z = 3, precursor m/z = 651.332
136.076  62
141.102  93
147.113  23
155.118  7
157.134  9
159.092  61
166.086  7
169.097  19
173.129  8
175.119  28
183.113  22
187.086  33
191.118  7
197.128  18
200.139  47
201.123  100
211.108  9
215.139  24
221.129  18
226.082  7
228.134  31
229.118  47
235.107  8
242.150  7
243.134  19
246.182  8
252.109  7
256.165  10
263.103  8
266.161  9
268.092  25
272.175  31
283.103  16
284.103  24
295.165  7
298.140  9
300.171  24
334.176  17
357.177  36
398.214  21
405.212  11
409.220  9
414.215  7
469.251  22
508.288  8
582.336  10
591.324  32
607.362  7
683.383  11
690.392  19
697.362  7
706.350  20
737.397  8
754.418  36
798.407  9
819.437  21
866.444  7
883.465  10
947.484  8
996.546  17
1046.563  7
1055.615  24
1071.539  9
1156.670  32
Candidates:
1. IWNLENGELEATLANHK | 0.99
Molecular formula: C86H134N24O28
Intensity explained: 25%
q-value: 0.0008
Organism: Saccharomyces cerevisiae
Observed mass: 1950.974 Da
Annotation:
147.113 y_1
159.092 Imm-W
266.161 y_2-H2O
272.175 a_2
300.171 b_2
357.177 internal NLE
398.214 y_3
414.215 b_3
469.251 y_4
582.336 y_5
683.383 y_6
737.397 y_7-NH3
754.418 y_7
866.444 y_8-NH3
883.465 y_8
996.546 y_9

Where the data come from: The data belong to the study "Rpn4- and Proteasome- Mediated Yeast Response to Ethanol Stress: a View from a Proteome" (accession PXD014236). Taxonomy: Saccharomyces cerevisiae. The sample: medium: YPD. Protease: trypsin. The spectra were recorded on Q Exactive HF.